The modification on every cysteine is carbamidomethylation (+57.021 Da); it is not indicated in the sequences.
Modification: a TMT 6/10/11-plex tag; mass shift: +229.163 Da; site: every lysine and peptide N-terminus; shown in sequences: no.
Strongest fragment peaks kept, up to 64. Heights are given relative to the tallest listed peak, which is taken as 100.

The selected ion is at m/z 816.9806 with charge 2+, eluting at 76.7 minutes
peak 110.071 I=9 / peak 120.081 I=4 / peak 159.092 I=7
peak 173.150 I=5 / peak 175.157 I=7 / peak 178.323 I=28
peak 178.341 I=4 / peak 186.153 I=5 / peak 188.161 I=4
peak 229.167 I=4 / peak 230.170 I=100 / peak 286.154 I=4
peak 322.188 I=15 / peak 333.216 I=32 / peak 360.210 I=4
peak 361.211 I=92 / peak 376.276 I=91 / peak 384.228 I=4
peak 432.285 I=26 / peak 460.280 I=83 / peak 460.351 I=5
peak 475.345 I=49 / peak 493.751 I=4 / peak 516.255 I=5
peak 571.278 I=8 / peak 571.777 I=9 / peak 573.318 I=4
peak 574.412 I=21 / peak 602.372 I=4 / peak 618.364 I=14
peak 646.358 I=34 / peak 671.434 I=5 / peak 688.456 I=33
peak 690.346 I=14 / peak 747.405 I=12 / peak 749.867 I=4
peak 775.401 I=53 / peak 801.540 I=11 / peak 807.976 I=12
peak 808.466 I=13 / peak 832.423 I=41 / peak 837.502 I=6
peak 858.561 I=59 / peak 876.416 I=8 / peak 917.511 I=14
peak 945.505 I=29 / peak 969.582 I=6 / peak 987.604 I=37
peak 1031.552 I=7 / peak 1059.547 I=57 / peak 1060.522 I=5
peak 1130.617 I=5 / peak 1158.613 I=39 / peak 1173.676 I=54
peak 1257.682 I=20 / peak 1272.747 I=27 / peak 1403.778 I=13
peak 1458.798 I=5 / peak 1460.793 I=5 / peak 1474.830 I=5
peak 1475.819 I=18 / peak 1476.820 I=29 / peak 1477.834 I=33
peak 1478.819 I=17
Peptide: MVWEGLNVVK (99%)
PTMs: only the fixed ones | Mass error: -0.5 ppm | Backbone bonds with an ion: 9 of 9 | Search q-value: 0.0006 | Cleavage: one end was not made by the enzyme
Labelled peaks:
230.17	tag ion
361.21	b(1)
376.28	y(1)
460.28	b(2)
858.56	y(6)
1059.55	b(7)
1173.68	y(8)
775.40	b(4)
475.35	y(2)
832.42	b(5)
1158.61	b(8)
987.60	y(7)
646.36	b(3)
688.46	y(4)
333.22	a(1)
945.51	b(6)
1272.75	y(9)
432.29	a(2)
574.41	y(3)
1257.68	b(9)
917.51	a(6)
618.36	a(3)
808.47	parent-NH3 2+
747.41	a(4)
807.98	parent-H2O 2+
801.54	y(5)
159.09	immonium W
1031.55	a(7)
1130.62	a(8)
671.43	y(4)-NH3
286.15	int VW

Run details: Species of origin: Homo sapiens. The peptides come from proteins digested with trypsin. Instrument used: Orbitrap Fusion Lumos. Fragmentation used: HCD.